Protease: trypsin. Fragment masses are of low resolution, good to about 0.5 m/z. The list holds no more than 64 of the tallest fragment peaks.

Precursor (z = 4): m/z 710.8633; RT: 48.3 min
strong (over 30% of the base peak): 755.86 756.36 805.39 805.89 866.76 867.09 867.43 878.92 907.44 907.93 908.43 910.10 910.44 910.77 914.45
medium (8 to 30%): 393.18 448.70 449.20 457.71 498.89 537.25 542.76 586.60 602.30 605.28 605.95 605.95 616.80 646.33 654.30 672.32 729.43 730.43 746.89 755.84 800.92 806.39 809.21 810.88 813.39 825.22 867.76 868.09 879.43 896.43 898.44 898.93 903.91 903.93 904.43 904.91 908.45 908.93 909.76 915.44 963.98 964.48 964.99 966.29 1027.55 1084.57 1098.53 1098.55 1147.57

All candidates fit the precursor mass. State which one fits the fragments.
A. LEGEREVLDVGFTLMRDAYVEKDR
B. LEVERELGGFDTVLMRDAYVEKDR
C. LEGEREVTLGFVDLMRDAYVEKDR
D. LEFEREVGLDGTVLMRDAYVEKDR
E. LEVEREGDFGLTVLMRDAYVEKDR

C, namely LEGEREVTLGFVDLMRDAYVEKDR. b and y ion matches: 8 for A, 9 for B, 22 for C, 10 for D and 10 for E.

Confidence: 99%
Assigned peaks: b8++ = 457.71 | b10++ = 542.76 | y5 = 646.33 | y12++ = 756.36 | y13++ = 805.39 | b7 = 813.39 | y22+++ = 867.09 | y14++ = 878.92 | b8-H2O = 896.43 | y15++ = 907.44 | y23+++ = 910.10 | b8 = 914.45 | b8 iso1 = 915.44 | y16++ = 963.98 | b9 = 1027.55 | b10 = 1084.57 | b20++ = 1147.57